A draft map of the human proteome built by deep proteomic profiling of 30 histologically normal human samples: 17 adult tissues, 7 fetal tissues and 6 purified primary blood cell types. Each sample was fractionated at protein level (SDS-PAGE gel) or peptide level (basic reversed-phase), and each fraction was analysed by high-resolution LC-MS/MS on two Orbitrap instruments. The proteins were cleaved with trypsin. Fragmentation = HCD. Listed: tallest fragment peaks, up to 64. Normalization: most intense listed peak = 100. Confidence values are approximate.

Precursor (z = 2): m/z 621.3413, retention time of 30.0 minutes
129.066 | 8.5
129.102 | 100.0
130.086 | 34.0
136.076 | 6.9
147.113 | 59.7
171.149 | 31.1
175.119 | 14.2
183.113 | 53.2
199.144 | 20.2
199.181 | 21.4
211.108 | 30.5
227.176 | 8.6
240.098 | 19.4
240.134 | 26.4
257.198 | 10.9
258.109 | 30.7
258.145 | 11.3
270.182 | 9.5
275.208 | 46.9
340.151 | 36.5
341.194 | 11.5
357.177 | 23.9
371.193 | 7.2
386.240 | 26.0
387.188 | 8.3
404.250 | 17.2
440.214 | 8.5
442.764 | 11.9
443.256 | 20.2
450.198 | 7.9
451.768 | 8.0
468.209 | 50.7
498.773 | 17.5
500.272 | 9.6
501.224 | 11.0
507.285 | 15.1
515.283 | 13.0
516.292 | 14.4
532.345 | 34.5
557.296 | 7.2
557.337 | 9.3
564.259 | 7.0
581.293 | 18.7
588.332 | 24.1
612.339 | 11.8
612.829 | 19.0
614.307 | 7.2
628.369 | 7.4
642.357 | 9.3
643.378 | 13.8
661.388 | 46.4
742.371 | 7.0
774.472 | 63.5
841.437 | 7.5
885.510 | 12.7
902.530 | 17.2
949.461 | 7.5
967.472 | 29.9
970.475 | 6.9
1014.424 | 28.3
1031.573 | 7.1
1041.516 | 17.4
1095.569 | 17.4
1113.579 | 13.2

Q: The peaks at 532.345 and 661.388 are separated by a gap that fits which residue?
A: The step is 129.043; glutamate (E) has residue mass 129.043 and matches it.

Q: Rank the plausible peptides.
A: (-17.03)-QVEQLEKEKK
Assignment confidence: almost certain
Alternatives: none

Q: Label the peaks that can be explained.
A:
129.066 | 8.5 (none)
129.102 | 100.0 (y1-H2O)
130.086 | 34.0 (y1-NH3)
136.076 | 6.9 (none)
147.113 | 59.7 (y1)
171.149 | 31.1 (none)
175.119 | 14.2 (none)
183.113 | 53.2 (a2)
199.144 | 20.2 (none)
199.181 | 21.4 (none)
211.108 | 30.5 (b2)
227.176 | 8.6 (none)
240.098 | 19.4 (internal EQ-H2O)
240.134 | 26.4 (internal EK-H2O)
257.198 | 10.9 (y2-H2O)
258.109 | 30.7 (internal EQ)
258.145 | 11.3 (internal EK)
270.182 | 9.5 (none)
275.208 | 46.9 (y2)
340.151 | 36.5 (b3)
341.194 | 11.5 (none)
357.177 | 23.9 (internal VEQ)
371.193 | 7.2 (internal EQL)
386.240 | 26.0 (y3-H2O)
387.188 | 8.3 (internal EKE)
404.250 | 17.2 (y3)
440.214 | 8.5 (a4)
442.764 | 11.9 (y7-H2O^2)
443.256 | 20.2 (y7-NH3^2)
450.198 | 7.9 (b4-H2O)
451.768 | 8.0 (y7^2)
468.209 | 50.7 (b4)
498.773 | 17.5 (none)
500.272 | 9.6 (internal LEKE)
501.224 | 11.0 (none)
507.285 | 15.1 (y8-H2O^2)
515.283 | 13.0 (internal EKEK)
516.292 | 14.4 (y8^2)
532.345 | 34.5 (y4)
557.296 | 7.2 (none)
557.337 | 9.3 (none)
564.259 | 7.0 (none)
581.293 | 18.7 (b5)
588.332 | 24.1 (none)
612.339 | 11.8 (parent-H2O^2)
612.829 | 19.0 (parent-NH3^2)
614.307 | 7.2 (none)
628.369 | 7.4 (none)
642.357 | 9.3 (none)
643.378 | 13.8 (y5-H2O)
661.388 | 46.4 (y5)
742.371 | 7.0 (none)
774.472 | 63.5 (y6)
841.437 | 7.5 (none)
885.510 | 12.7 (y7-NH3)
902.530 | 17.2 (y7)
949.461 | 7.5 (b8-H2O)
967.472 | 29.9 (b8)
970.475 | 6.9 (none)
1014.424 | 28.3 (none)
1031.573 | 7.1 (y8)
1041.516 | 17.4 (none)
1095.569 | 17.4 (b9)
1113.579 | 13.2 (none)